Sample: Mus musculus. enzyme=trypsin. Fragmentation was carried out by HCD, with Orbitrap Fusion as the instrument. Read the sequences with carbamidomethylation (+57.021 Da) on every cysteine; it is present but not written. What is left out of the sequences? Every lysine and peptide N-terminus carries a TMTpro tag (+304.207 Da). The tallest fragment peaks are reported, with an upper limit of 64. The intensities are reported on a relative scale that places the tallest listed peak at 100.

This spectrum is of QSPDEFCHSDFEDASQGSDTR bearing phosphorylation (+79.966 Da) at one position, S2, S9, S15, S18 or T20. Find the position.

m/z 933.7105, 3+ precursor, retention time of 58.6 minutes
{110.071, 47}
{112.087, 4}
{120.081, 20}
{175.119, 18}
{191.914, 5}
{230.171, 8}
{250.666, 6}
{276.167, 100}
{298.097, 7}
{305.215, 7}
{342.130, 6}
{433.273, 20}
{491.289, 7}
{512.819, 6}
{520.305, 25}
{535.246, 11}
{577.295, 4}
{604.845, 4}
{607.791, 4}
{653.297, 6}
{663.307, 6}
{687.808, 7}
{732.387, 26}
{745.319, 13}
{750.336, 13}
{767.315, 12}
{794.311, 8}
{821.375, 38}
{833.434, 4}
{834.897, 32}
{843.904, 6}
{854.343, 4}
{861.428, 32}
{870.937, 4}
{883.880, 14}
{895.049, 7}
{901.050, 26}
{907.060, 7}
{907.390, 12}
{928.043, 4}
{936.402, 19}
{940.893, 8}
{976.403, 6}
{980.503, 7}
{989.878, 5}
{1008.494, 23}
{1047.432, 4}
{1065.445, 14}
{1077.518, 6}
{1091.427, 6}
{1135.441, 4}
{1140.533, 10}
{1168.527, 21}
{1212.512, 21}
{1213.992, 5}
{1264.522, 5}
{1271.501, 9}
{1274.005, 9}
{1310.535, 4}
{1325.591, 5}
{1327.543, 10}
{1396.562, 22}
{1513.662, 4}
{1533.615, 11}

Compatible with y8+ at 821.375, y9+ at 936.402 and y11+ at 1212.512: S9. Not compatible: S15. The fragment evidence, b2+ at 520.305, b4+ at 732.387 and b5+ at 861.428, agrees with S9 but not with S2. y8+ at 821.375, y9+ at 936.402 and y11+ at 1212.512: consistent with S9, not with S18. The modified residue is S9: QSPDEFCHS[Phospho]DFEDASQGSDTR.

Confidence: confident, 99%
Assigned peaks: 110.071 is imm. H, 112.087 is imm. R-NH3, 120.081 is imm. F, 175.119 is y1+, 276.167 is y2+, 298.097 is internal CH, 305.215 is intact tag, 342.130 is internal PDE, 433.273 is b1+, 520.305 is b2+, 535.246 is y5+, 653.297 is b8++, 663.307 is y6+, 687.808 is b9-H3PO4++, 732.387 is b4+, 745.319 is b10-H3PO4++, 750.336 is y7+, 767.315 is y14-H3PO4++, 794.311 is b10++, 821.375 is y8+, 833.434 is a5+, 861.428 is b5+, 901.050 is p-H3PO4+++, 928.043 is p-NH3+++, 936.402 is y9+, 940.893 is b13-H3PO4++, 976.403 is b14-H3PO4++, 980.503 is a6+, 989.878 is b13++, 1008.494 is b6+, 1047.432 is y10-H2O+, 1065.445 is y10+, 1091.427 is y19-H3PO4++, 1140.533 is a7+, 1168.527 is b7+, 1212.512 is y11+, 1327.543 is y12+, 1396.562 is y13-H3PO4+, 1533.615 is y14-H3PO4+